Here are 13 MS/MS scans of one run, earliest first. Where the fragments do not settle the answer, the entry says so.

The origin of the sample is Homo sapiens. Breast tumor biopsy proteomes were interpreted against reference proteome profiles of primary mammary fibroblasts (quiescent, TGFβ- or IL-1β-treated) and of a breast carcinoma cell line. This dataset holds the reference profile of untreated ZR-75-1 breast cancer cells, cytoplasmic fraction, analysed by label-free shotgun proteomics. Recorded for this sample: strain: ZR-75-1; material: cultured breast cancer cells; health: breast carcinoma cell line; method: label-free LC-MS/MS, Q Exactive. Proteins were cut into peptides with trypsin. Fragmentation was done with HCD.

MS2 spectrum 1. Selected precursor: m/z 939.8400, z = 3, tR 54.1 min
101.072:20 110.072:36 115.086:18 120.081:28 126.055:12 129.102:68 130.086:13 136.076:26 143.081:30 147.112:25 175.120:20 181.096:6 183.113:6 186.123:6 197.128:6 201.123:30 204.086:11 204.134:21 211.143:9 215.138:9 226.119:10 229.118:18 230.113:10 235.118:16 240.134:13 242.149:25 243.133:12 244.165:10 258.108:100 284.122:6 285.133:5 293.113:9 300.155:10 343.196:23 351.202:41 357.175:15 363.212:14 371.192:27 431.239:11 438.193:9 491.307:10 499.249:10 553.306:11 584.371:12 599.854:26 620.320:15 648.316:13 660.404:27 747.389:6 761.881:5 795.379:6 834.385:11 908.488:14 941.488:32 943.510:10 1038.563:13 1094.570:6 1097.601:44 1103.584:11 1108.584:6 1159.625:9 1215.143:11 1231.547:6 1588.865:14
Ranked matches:
* AADLQLEMTQKPHKKPGPGEPLVFGK isolated at M+1	75%
* AADLQLEMTQ[Deamidated]KPHKKPGPGEPLVFGK	15%
Deamidation and a 13C precursor both add about 1 Da.
Annotation (top candidate): 101.072 Imm-Q, 110.072 Imm-H, 115.086 a2, 120.081 Imm-F, 129.102 y1-H2O, 130.086 y1-NH3, 143.081 b2, 147.112 y1, 186.123 y2-H2O, 201.123 internal DL-CO, 204.134 y2, 211.143 internal PL, 215.138 internal LE-CO, 229.118 internal DL, 230.113 a3, 235.118 internal PH, 242.149 internal LQ, 243.133 internal LE, 258.108 b3, 284.122 internal PGE, 300.155 internal ADL, 343.196 a4, 351.202 y3, 357.175 internal DLQ, 363.212 internal KPH, 371.192 b4, 491.307 internal KPHK, 499.249 b5, 660.404 y6, 943.510 y9, 1038.563 y19²⁺, 1094.570 y20-NH3²⁺, 1097.601 y11, 1159.625 y21²⁺, 1215.143 y22-NH3²⁺

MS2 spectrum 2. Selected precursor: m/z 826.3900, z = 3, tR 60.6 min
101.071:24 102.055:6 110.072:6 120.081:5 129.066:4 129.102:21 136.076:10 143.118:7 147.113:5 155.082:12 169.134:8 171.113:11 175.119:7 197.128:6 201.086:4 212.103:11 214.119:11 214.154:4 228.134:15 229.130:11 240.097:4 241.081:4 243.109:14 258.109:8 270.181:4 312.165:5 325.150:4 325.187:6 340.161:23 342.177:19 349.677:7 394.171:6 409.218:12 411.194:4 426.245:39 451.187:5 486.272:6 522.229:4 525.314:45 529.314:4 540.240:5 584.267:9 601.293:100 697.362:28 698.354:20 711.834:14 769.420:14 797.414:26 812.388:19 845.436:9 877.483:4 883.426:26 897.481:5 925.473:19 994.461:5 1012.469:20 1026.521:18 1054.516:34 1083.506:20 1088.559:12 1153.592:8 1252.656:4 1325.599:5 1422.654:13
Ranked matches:
* RESLDPVQEPGGQAEADGDVPGPR isolated at M+1	90%
Annotation: 101.071 Imm-Q, 102.055 Imm-E, 155.082 internal PG, 169.134 internal PV-CO, 175.119 y1, 197.128 internal PV, 201.086 internal AE, 212.103 internal PGG, 228.134 internal VQ, 240.097 internal QE-H2O, 243.109 internal GGQ, 258.109 internal QE, 312.165 y3-NH3, 325.187 internal PVQ, 340.161 internal PGGQ, 349.677 b6²⁺, 409.218 y4-NH3, 426.245 y4, 525.314 y5, 540.240 internal PGGQAE, 584.267 b5-NH3, 601.293 b5, 697.362 y7, 711.834 y15²⁺, 769.420 a7, 797.414 b7, 812.388 y8, 883.426 y9, 897.481 a8, 925.473 b8, 994.461 y10-H2O, 1012.469 y10, 1026.521 a9, 1054.516 b9, 1083.506 y11, 1325.599 y14, 1422.654 y15

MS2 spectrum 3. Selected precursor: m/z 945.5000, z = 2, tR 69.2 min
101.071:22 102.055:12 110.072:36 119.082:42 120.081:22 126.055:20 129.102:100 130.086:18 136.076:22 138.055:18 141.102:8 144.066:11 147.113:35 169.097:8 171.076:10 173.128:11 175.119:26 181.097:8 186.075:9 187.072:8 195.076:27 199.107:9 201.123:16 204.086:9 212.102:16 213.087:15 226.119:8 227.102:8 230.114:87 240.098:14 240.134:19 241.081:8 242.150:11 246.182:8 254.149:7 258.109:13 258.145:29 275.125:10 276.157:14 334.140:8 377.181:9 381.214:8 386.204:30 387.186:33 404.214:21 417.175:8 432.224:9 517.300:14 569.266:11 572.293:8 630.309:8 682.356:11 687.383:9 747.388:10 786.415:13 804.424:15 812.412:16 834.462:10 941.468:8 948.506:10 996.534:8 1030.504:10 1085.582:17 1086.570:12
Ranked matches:
* TQFGEKIHNFGLIQEK isolated at M+1	90%
Annotation: 101.071 Imm-Q, 102.055 Imm-E, 110.072 Imm-H, 120.081 Imm-F, 129.102 y1-H2O, 130.086 y1-NH3, 147.113 y1, 187.072 internal GE, 212.102 b2-H2O, 213.087 b2-NH3, 230.114 b2, 240.098 internal QE-H2O, 242.150 internal IQ, 258.109 internal QE, 258.145 y2-H2O, 276.157 y2, 334.140 internal FGE, 377.181 b3, 386.204 y3-H2O, 387.186 y3-NH3, 404.214 y3, 417.175 b4-NH3, 432.224 internal NFGL, 517.300 y4, 630.309 b11²⁺, 786.415 b7-H2O, 804.424 b7, 834.462 y7, 941.468 b8, 948.506 y8, 1085.582 y9

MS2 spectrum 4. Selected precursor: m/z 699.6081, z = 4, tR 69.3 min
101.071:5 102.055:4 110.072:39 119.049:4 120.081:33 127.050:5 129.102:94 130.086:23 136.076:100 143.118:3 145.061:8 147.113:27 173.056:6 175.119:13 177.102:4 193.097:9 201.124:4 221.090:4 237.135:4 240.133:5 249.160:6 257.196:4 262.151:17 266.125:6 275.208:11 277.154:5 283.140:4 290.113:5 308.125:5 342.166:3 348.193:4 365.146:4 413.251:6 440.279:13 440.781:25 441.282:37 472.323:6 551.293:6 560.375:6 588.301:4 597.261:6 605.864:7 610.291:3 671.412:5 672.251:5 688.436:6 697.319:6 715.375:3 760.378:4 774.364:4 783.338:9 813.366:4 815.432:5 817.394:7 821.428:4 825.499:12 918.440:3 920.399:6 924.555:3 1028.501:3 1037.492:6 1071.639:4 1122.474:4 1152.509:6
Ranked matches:
* N[Deamidated]GYGFINRNDTKEDVFVHQTAIKK	85%
Annotation: 101.071 Imm-Q, 102.055 Imm-E, 110.072 Imm-H, 120.081 Imm-F, 129.102 y1-H2O, 130.086 y1-NH3, 136.076 Imm-Y, 145.061 a2, 147.113 y1, 173.056 b2, 193.097 internal GY-CO, 221.090 internal GY, 237.135 internal VH, 257.196 y2-H2O, 266.125 internal HQ, 275.208 y2, 308.125 a3, 413.251 y7²⁺, 560.375 y5, 671.412 y6-NH3, 688.436 y6, 813.366 b14²⁺, 825.499 y7, 924.555 y8, 1037.492 b9, 1071.639 y9, 1152.509 b10

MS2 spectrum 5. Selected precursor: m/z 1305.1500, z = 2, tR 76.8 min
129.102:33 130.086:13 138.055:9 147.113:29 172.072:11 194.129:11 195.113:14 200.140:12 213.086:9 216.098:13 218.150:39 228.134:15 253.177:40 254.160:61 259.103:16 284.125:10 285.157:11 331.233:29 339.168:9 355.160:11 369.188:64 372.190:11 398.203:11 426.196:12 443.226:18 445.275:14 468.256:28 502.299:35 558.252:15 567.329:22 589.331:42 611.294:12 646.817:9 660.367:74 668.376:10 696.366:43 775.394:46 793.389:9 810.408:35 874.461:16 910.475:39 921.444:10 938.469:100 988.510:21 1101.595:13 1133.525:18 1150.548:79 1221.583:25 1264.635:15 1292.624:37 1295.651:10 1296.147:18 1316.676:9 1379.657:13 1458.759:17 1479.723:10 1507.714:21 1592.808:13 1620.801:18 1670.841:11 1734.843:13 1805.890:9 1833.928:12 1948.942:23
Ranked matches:
* RPDVVENQPDAASQLNVDASGNLAK isolated at M+1	90%
Annotation: 129.102 y1-H2O, 130.086 y1-NH3, 147.113 y1, 172.072 internal GN, 200.140 y2-H2O, 213.086 internal PD, 216.098 internal SQ, 218.150 y2, 228.134 internal LN, 254.160 b2, 259.103 internal SGN, 284.125 internal PDA, 285.157 internal GNL, 331.233 y3, 355.160 internal PDAA, 369.188 b3, 372.190 internal SGNL, 443.226 internal SQLN, 445.275 y4, 468.256 b4, 502.299 y5, 567.329 b5, 589.331 y6, 646.817 b12²⁺, 660.367 y7, 668.376 a6, 696.366 b6, 775.394 y8, 793.389 b7-NH3, 810.408 b7, 874.461 y9, 910.475 a8, 921.444 b8-NH3, 938.469 b8, 988.510 y10, 1101.595 y11, 1133.525 b10-NH3, 1150.548 b10, 1221.583 b11, 1264.635 a12, 1292.624 b12, 1295.651 p-H2O²⁺, 1296.147 p-NH3²⁺, 1316.676 y13, 1379.657 b13, 1458.759 y15, 1479.723 a14, 1507.714 b14, 1592.808 a15, 1620.801 b15, 1670.841 y17, 1734.843 b16, 1833.928 b17, 1948.942 b18

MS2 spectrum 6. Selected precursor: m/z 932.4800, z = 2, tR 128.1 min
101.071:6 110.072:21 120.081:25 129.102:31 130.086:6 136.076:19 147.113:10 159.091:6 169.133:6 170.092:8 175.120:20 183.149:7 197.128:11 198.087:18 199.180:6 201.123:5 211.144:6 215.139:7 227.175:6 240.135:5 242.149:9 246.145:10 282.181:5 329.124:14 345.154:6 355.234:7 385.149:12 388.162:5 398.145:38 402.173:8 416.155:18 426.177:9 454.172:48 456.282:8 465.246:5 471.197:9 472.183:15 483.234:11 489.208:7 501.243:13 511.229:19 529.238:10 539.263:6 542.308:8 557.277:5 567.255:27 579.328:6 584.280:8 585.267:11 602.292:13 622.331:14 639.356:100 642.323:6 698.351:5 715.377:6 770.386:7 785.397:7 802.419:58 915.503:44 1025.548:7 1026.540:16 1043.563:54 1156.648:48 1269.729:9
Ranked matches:
* [Acetyl]-M[Oxidation]GGFGSIIQLYPGGGPVR	90%
Annotation: 101.071 Imm-Q, 120.081 Imm-F, 136.076 Imm-Y, 169.133 internal PV-CO, 175.120 y1, 197.128 internal PV, 199.180 internal II-CO, 201.123 internal SI, 227.175 internal II, 242.149 internal IQ, 355.234 internal IIQ, 465.246 internal PGGGPV, 542.308 y6, 622.331 y7-NH3, 639.356 y7, 785.397 y8-NH3, 802.419 y8, 915.503 y9, 1026.540 y10-NH3, 1043.563 y10, 1156.648 y11, 1269.729 y12

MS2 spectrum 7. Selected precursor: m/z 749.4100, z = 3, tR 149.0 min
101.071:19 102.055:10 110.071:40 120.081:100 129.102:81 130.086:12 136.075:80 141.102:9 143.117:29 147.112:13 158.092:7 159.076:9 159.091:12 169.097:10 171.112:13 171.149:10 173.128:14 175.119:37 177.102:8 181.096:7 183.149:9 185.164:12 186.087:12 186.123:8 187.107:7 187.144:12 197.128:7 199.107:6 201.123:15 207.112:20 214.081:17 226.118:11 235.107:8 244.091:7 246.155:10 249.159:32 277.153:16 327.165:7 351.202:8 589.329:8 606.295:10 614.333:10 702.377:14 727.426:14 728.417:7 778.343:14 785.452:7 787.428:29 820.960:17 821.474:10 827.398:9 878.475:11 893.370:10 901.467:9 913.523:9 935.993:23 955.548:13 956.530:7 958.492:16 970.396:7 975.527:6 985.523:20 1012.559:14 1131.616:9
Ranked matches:
* YLVN[Deamidated]DAC[Carbamidomethyl]VLAGRPLVSASALR	70%
* YLVNDAC[Carbamidomethyl]VLAGRPLVSASALR isolated at M+1	20%
Deamidation and a 13C precursor both add about 1 Da.
Annotation (top candidate): 136.075 Imm-Y, 158.092 y1-NH3, 175.119 y1, 249.159 a2, 277.153 b2, 785.452 y15²⁺, 820.960 y16²⁺, 878.475 y17²⁺, 935.993 y18²⁺, 985.523 y19²⁺
Another precursor seems to contribute: RPVGGFLLDGFQGNPTTLEAR, 3+, precursor 749.06. Ions: 246.155 y2, 589.329 y5, 614.333 b6, 727.426 b7, 787.428 y7, 901.467 y8, 958.492 y9

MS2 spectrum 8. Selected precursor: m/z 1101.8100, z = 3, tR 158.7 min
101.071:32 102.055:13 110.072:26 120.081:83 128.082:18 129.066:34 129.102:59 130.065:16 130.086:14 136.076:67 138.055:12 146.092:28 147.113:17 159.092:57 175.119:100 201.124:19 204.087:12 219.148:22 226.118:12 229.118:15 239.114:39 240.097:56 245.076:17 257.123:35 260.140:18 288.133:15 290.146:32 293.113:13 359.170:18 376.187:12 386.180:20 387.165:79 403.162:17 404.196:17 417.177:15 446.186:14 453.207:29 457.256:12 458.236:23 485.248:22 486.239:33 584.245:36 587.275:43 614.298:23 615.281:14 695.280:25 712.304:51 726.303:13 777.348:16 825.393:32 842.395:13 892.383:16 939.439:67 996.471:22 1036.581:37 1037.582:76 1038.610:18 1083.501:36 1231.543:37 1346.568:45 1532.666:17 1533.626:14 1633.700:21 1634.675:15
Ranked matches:
* QQFVEYDKNSDDTVTWDEYNIQMYDR isolated at M+1	45%
* QQFVEYDKN[Deamidated]SDDTVTWDEYNIQMYDR	45%
Deamidation and a 13C precursor both add about 1 Da.
Annotation (top candidate): 101.071 a1, 102.055 Imm-E, 120.081 Imm-F, 136.076 Imm-Y, 159.092 Imm-W, 175.119 y1, 201.124 internal TV, 229.118 internal VE, 239.114 b2-H2O, 240.097 b2-NH3, 245.076 internal DE, 257.123 b2, 260.140 internal TW-CO, 288.133 internal TW, 290.146 y2, 293.113 internal EY, 376.187 internal FVE, 386.180 b3-H2O, 387.165 b3-NH3, 403.162 internal TWD, 404.196 b3, 453.207 y3, 485.248 b4-H2O, 486.239 b4-NH3, 584.245 y4, 614.298 b5-H2O, 615.281 b5-NH3, 695.280 y5-NH3, 712.304 y5, 726.303 b12-H2O²⁺, 777.348 b6-H2O, 825.393 y6, 892.383 b7-H2O, 939.439 y7, 1231.543 y9, 1346.568 y10, 1532.666 y11, 1633.700 y12

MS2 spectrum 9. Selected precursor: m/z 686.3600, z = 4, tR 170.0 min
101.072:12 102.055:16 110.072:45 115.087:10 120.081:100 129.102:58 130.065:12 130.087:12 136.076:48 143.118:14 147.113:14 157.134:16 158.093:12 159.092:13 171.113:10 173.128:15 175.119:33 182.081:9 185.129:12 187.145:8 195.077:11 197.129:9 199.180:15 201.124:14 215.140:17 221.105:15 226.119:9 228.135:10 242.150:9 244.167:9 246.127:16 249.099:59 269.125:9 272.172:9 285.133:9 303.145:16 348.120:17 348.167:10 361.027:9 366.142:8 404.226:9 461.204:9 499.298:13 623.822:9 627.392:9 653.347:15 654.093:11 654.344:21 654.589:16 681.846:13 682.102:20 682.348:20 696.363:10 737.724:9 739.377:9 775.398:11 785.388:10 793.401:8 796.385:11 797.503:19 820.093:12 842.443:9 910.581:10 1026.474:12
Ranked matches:
* ERAAVEELLERAESVERLEEAASR	90%
Annotation: 102.055 a1, 158.093 y1-NH3, 175.119 y1, 269.125 b2-NH3, 404.226 y4, 623.822 y11²⁺, 653.347 y17³⁺, 654.093 y23⁴⁺, 654.344 y23⁴⁺ M+1, 654.589 y23⁴⁺ M+2, 681.846 p-H2O⁴⁺, 682.102 p-NH3⁴⁺, 682.348 p-NH3⁴⁺ M+1, 696.363 y18³⁺, 739.377 y19³⁺, 775.398 y7, 785.388 b7, 793.401 y14-NH3²⁺

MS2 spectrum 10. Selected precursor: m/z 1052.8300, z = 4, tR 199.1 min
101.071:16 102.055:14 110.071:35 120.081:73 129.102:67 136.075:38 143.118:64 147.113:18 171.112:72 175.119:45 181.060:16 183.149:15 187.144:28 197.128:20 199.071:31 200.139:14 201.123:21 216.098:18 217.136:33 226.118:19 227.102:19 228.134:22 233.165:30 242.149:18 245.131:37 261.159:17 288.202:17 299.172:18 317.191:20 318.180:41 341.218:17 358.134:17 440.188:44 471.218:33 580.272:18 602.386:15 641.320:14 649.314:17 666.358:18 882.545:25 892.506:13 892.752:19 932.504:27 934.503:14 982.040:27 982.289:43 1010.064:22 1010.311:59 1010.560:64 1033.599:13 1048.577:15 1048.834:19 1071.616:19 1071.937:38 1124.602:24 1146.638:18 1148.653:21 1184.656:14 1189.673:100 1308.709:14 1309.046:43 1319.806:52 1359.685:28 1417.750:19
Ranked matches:
* AVLGANDPEKN[Deamidated]FLTTAIRPHGIFGPRDPQLVPILIEAAR	60%
* AVLGAN[Deamidated]DPEKNFLTTAIRPHGIFGPRDPQLVPILIEAAR	15%
* AVLGANDPEKNFLTTAIRPHGIFGPRDPQLVPILIEAAR isolated at M+1	10%
Annotation (top candidate): 101.071 Imm-Q, 102.055 Imm-E, 110.071 Imm-H, 120.081 Imm-F, 143.118 a2, 171.112 b2, 175.119 y1, 242.149 internal LGA, 317.191 y3, 318.180 internal GIF, 341.218 b4, 358.134 internal GAND, 641.320 b7, 882.545 y8, 982.040 y36⁴⁺, 982.289 y36⁴⁺ M+1, 1010.311 y37⁴⁺, 1010.560 y37⁴⁺ M+1, 1033.599 y28³⁺, 1048.577 p-NH3⁴⁺, 1048.834 p-NH3⁴⁺ M+1, 1071.937 y29³⁺, 1148.653 y21²⁺, 1309.046 y36³⁺, 1319.806 y12

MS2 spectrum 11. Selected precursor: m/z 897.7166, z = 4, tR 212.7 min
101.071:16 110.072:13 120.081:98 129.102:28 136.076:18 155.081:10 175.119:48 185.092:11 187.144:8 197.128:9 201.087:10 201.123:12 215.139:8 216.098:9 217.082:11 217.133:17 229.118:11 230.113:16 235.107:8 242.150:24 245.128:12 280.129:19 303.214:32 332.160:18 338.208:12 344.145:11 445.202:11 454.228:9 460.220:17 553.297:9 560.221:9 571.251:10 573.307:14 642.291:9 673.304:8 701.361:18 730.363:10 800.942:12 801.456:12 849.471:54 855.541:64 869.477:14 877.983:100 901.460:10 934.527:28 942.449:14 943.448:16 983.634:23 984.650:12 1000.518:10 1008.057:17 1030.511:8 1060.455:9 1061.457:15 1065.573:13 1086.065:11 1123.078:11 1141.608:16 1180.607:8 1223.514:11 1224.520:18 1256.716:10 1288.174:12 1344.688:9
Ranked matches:
* [Acetyl]-ASPFSGALQLTDLDDFIGPSQEC[Carbamidomethyl]IKPVKVEKR	90%
Annotation: 101.071 Imm-Q, 120.081 Imm-F, 155.081 internal GP, 175.119 y1, 185.092 internal SP, 187.144 internal LT-CO, 197.128 internal PV, 201.087 b2, 201.123 internal DL-CO, 215.139 internal LT, 216.098 internal SQ, 217.082 internal TD, 217.133 internal PF-CO, 229.118 internal DL, 235.107 internal FS, 242.150 internal LQ, 245.128 internal PF, 280.129 b3-H2O, 303.214 y2, 332.160 internal SPF, 344.145 internal DLD, 445.202 b4, 460.220 internal PFSGA, 571.251 b6-H2O, 573.307 internal PFSGAL, 642.291 b7-H2O, 800.942 y13²⁺, 849.471 y14²⁺, 855.541 y7, 869.477 y15-NH3²⁺, 877.983 y15²⁺, 934.527 y16²⁺, 983.634 y8, 1008.057 y17²⁺, 1065.573 y18²⁺, 1123.078 y19²⁺

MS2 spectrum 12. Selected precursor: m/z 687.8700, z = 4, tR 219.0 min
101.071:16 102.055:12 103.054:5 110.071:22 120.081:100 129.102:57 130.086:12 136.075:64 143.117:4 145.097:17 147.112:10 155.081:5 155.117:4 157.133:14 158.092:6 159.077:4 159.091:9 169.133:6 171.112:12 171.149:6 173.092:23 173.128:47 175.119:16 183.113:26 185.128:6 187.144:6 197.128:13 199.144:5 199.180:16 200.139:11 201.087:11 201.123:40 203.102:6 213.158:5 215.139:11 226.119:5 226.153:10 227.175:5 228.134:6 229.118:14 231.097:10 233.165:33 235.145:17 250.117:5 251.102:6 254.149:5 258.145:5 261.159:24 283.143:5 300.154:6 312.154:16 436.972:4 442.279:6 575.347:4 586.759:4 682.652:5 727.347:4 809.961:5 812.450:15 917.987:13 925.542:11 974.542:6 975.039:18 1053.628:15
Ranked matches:
* IFYVN[Deamidated]YLSELSEHVKLEQLGIPR	85%
Annotation: 101.071 Imm-Q, 102.055 Imm-E, 110.071 Imm-H, 120.081 Imm-F, 136.075 Imm-Y, 158.092 y1-NH3, 175.119 y1, 233.165 a2, 261.159 b2, 442.279 y4, 809.961 y14²⁺, 812.450 y7, 917.987 y16²⁺, 925.542 y8, 974.542 y17²⁺, 1053.628 y9

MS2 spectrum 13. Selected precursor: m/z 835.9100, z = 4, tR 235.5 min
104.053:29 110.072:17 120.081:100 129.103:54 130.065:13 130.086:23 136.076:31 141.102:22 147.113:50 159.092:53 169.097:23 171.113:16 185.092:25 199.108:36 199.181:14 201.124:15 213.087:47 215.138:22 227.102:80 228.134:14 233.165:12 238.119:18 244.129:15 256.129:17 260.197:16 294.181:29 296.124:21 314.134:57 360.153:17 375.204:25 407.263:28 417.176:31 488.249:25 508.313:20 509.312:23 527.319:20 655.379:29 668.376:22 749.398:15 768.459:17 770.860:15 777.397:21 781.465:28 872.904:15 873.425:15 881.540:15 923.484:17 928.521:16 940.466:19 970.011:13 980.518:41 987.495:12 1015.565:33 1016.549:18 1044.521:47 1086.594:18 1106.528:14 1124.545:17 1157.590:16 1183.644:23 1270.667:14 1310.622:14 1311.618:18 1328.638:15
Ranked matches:
* EILHFHYTTWPDFGVPESPASFLNFLFK isolated at M+1	90%
Annotation: 110.072 Imm-H, 120.081 Imm-F, 129.103 y1-H2O, 130.086 y1-NH3, 136.076 Imm-Y, 147.113 y1, 159.092 Imm-W, 215.138 a2, 238.119 internal SPA-H2O, 256.129 internal SPA, 294.181 y2, 296.124 internal PES-H2O, 314.134 internal PES, 360.153 internal PDF, 375.204 internal FLN, 407.263 y3, 417.176 internal PDFG, 668.376 y5, 770.860 b12²⁺, 777.397 b6, 781.465 y6, 872.904 b14²⁺, 928.521 y7, 940.466 b7, 1015.565 y8, 1086.594 y9, 1124.545 b9-H2O, 1183.644 y10, 1270.667 y11, 1310.622 b10-H2O, 1311.618 b10-H2O M+1, 1328.638 b10